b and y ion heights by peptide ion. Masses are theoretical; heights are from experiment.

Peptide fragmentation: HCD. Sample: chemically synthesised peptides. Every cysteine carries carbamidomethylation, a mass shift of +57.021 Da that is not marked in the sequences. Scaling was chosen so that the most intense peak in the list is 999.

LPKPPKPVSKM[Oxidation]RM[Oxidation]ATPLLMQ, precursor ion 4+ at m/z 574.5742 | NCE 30
147.076, 999 y1
211.144, 102 b2
278.117, 270 y2
339.239, 95 b3
429.284, 14 b8(2+)
436.292, 12 b4
513.268, 11 y13(3+)
565.653, 82 b15(3+)
598.004, 82 b16(3+)
601.338, 10 y5
635.699, 411 b17(3+)
673.393, 284 b18(3+)
695.718, 11 y18(3+)
717.073, 50 b19(3+)
847.976, 51 b15(2+)
896.502, 20 b16(2+)
953.044, 218 b17(2+)
1009.586, 187 b18(2+)

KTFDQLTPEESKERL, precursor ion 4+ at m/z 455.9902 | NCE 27
132.102, 14 y1
230.150, 12 b2
288.203, 12 y2
310.656, 23 b5(2+)
316.690, 37 y5(2+)
329.842, 67 y8(3+)
363.524, 16 y9(3+)
367.198, 5 b6(2+)
377.218, 26 b3
381.211, 5 y6(2+)
417.246, 31 y3
417.721, 52 b7(2+)
445.733, 46 y7(2+)
492.245, 74 b4
494.259, 999 y8(2+)
544.783, 385 y9(2+)
563.953, 3 b14(3+)
601.325, 41 y10(2+)
620.304, 152 b5
632.373, 49 y5
733.388, 85 b6
761.415, 74 y6
834.436, 5 b7
890.458, 54 y7
987.511, 19 y8

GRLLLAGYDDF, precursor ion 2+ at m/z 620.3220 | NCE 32
166.086, 999 y1
214.130, 59 b2
281.113, 508 y2
327.214, 75 b3
341.224, 32 b7(2+)
396.140, 98 y3
440.298, 320 b4
537.783, 46 b10(2+)
553.382, 609 b5
624.419, 804 b6
681.441, 785 b7
844.504, 456 b8
959.531, 919 b9
1074.558, 884 b10

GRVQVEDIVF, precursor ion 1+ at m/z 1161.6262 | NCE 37
214.130, 164 b2
313.198, 163 b3
441.257, 78 b4
669.368, 171 b6
784.395, 999 b7
897.479, 68 b8
996.547, 56 b9

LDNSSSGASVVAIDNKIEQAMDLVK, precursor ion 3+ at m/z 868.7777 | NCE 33
147.113, 337 y1
229.118, 999 b2
246.181, 289 y2
343.161, 457 b3
359.265, 352 y3
430.193, 226 b4
474.292, 256 y4
517.225, 64 b5
587.829, 59 y10(2+)
604.257, 24 b6
605.333, 153 y5
644.850, 126 y11(2+)
676.370, 230 y6
702.364, 142 y12(2+)
732.316, 19 b8
758.906, 144 y13(2+)
794.424, 321 y14(2+)
804.428, 222 y7
819.348, 26 b9
843.958, 333 y15(2+)
893.493, 147 y16(2+)
933.471, 388 y8
937.009, 344 y17(2+)
972.527, 164 y18(2+)
1001.038, 394 y19(2+)
1044.554, 500 y20(2+)
1046.555, 365 y9
1088.070, 389 y21(2+)
1131.586, 193 y22(2+)
1174.650, 84 y10
1180.076, 51 b23(2+)
1188.607, 122 y23(2+)
1229.610, 109 b24(2+)
1246.121, 124 y24(2+)
1288.693, 198 y11
1403.720, 366 y12
1516.804, 224 y13
1587.841, 319 y14
1686.909, 157 y15

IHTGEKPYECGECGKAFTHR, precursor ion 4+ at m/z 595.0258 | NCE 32
175.119, 180 y1
251.150, 770 b2
316.169, 57 y5(2+)
352.198, 59 b3
413.226, 174 y3
488.743, 173 y8(2+)
560.294, 313 y4
571.249, 287 y14(3+)
581.775, 112 y10(2+)
631.331, 547 y5
661.790, 361 y11(2+)
675.968, 101 y17(3+)
709.651, 725 y18(3+)
726.311, 208 y12(2+)
755.337, 167 y19(3+)
807.843, 163 y13(2+)
816.448, 124 y7
856.369, 999 y14(2+)
920.417, 109 y15(2+)

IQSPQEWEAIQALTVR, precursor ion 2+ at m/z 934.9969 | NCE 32
175.119, 182 y1
242.150, 611 b2
274.187, 85 y2
329.182, 295 b3
375.235, 376 y3
488.319, 183 y4
554.293, 31 b5
559.356, 336 y5
683.336, 57 b6
687.415, 679 y6
722.383, 23 y12(2+)
770.910, 787 y13(2+)
800.499, 445 y7
814.426, 203 y14(2+)
871.536, 762 y8
998.458, 36 b8
1000.579, 954 y9
1069.495, 52 b9
1182.579, 18 b10
1186.658, 999 y10
1315.700, 672 y11
1443.759, 185 y12
1540.812, 634 y13
1627.844, 556 y14

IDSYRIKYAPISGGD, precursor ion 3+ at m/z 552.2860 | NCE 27
134.045, 999 y1
191.066, 825 y2
229.118, 262 b2
248.088, 367 y3
316.150, 34 b3
335.120, 367 y4
448.204, 7 y5
520.282, 18 b8(2+)
545.257, 120 y6
555.801, 157 b9(2+)
604.327, 148 b10(2+)
616.294, 26 y7
635.315, 75 b5
660.869, 549 b11(2+)
670.354, 22 y12(2+)
704.385, 342 b12(2+)
713.870, 430 y13(2+)
732.896, 280 b13(2+)
748.399, 106 b6
761.407, 248 b14(2+)
771.383, 638 y14(2+)
779.357, 8 y8
876.494, 24 b7
907.452, 7 y9
1020.536, 9 y10
1039.557, 13 b8
1110.594, 65 b9
1207.647, 38 b10